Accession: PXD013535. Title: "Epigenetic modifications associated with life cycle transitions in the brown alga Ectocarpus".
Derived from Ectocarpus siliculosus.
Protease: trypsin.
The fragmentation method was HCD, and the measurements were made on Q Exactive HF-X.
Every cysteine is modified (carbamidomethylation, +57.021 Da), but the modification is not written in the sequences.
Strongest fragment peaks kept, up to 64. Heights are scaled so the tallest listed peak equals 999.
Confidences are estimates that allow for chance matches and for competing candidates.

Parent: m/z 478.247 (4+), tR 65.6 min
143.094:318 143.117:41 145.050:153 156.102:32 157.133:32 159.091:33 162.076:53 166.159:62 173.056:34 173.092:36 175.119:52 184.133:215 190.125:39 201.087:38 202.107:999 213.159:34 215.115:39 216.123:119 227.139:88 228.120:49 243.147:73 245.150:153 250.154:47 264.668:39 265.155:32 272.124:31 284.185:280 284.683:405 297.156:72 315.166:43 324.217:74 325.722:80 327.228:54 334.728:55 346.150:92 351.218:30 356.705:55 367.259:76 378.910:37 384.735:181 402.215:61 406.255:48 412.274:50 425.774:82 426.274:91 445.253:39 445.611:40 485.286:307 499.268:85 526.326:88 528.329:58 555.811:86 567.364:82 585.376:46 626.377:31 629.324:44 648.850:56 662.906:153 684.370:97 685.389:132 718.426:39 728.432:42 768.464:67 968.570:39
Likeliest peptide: GDGIAEAWLGHPIFRDR, probability 90%
Mods: none; Elemental formula: C86H128N26O24; Intensity explained: 9%; Bond coverage: 7 of 16; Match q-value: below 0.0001; Source protein: Photosystem II CP47 reaction center protein (psbB, D1J718); Residues: 334-350; Measured neutral mass: 1908.959 Da
Interpreted peaks: 175.119 (y(1)), 297.156 (y(4)^2), 499.268 (y(8)^2), 555.811 (y(9)^2), 648.850 (y(10)^2), 684.370 (y(11)^2), 173.056 (b(2)), 215.115 (y(3)-NH3^2), 159.091 (immonium W)